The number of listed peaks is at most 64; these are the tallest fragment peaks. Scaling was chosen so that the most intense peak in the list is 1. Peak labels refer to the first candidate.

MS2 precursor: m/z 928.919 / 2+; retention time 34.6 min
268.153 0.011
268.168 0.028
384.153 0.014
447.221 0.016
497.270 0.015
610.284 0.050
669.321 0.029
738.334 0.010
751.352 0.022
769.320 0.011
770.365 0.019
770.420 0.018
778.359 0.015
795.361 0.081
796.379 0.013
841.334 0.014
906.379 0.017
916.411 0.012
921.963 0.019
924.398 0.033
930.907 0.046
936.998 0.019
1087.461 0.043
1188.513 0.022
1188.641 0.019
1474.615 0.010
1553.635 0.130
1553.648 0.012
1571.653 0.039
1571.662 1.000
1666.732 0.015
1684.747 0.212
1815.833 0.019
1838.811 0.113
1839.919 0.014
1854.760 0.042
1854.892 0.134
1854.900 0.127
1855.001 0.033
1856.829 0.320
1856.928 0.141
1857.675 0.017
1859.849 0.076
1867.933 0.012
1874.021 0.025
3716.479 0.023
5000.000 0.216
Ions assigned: {"y4": 447.221, "y5": 610.284, "y6": 738.334, "y7": 795.361, "y8": 924.398, "y9": 1087.461, "y10": 1188.513, "y13": 1474.615, "y14": 1571.662, "y15": 1684.747, "b5": 497.270, "b7": 669.321, "b8": 770.365, "y8-H2O": 906.379, "y14-H2O": 1553.648, "y15-H2O": 1666.732, "b3-H2O": 268.168, "b9-NH3": 916.411, "precursor": 1856.829, "internal PNGD": 384.153}
Leading candidate: ATLPNGDTYEGQYENGK (99%)
Modified residues: none; Chemical formula: C79H117N21O31; Intensity explained: 59%; Backbone bonds with an ion: 11 of 16; Residues the ladder does not order: A1-T2, G6-D7, E14-K17

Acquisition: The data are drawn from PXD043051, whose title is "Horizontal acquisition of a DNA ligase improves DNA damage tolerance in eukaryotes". Organism of origin: Adineta vaga. Sample conditions: material: whole animal soluble protein extract. Protease used: trypsin. Tandem mass spectra were obtained on timsTOF Pro.